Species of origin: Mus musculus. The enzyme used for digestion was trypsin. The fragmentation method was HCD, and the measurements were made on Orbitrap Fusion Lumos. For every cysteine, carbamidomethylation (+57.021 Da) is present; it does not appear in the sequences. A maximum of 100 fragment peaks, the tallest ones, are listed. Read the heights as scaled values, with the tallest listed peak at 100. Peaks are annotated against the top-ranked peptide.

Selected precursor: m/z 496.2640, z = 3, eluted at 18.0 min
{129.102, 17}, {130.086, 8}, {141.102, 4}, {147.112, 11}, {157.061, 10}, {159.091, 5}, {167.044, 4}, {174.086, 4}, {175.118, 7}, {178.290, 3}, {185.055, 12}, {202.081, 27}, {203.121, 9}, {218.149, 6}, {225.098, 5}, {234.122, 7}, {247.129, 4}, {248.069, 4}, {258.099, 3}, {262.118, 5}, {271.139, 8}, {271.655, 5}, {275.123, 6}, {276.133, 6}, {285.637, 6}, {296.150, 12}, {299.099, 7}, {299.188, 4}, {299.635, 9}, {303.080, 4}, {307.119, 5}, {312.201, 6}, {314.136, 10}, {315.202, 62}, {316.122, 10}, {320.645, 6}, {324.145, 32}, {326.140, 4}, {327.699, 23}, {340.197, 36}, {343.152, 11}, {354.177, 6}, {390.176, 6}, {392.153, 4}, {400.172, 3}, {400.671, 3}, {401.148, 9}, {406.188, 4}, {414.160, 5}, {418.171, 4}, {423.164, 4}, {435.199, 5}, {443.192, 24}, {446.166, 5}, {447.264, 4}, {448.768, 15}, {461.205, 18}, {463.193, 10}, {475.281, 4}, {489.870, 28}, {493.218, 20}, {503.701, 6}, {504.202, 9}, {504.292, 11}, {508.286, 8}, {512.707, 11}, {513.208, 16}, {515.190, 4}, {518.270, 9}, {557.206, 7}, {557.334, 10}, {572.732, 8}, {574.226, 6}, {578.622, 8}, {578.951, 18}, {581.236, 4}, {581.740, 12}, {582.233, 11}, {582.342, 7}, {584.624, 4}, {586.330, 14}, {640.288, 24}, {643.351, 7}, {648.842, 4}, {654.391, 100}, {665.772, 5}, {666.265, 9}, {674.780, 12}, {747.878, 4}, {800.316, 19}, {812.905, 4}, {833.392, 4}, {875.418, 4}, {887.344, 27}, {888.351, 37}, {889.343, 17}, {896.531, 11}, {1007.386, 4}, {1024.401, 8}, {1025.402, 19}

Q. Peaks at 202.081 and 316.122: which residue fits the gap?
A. The spacing of 114.041 matches asparagine (N), whose residue mass is 114.043.

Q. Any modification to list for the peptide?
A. Yes, the peptide bears a diglycine remnant of ubiquitin on K6 and a diglycine remnant of ubiquitin on K8.

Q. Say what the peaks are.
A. {"y1 +K": 147.112, "y2 +A": 218.149, "y3 +P": 315.202, "y4 +K(gg)": 557.334, "y5 +P": 654.391, "y5++": 327.699, "y6 +K(gg)": 896.531, "y6++": 448.768, "y8++ +FQ": 586.330, "y9++ +N": 643.351, "b2 +SN": 202.081, "b3 +N": 316.122, "b4 +F": 463.193, "b6 +QK(gg)": 833.392, "y1-H2O": 129.102, "y1-NH3": 130.086, "b2-NH3": 185.055, "b3-NH3": 299.099, "b4-NH3": 446.166, "b5-NH3": 574.226, "a2": 174.086, "a4": 435.199, "internal NFQ": 390.176, "internal PK(gg)PA": 508.286, "internal FQK(gg)": 518.270}

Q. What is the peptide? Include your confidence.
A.
1. SNNFQK(gg)PK(gg)PAK	very likely, 90%

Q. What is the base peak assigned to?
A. The ion y5 gives the peak at m/z 654.391; it corresponds to the last 5 residues (PKPAK), charge 1+.

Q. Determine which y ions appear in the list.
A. y1, y2, y3, y4, y5, y6, y8 and y9.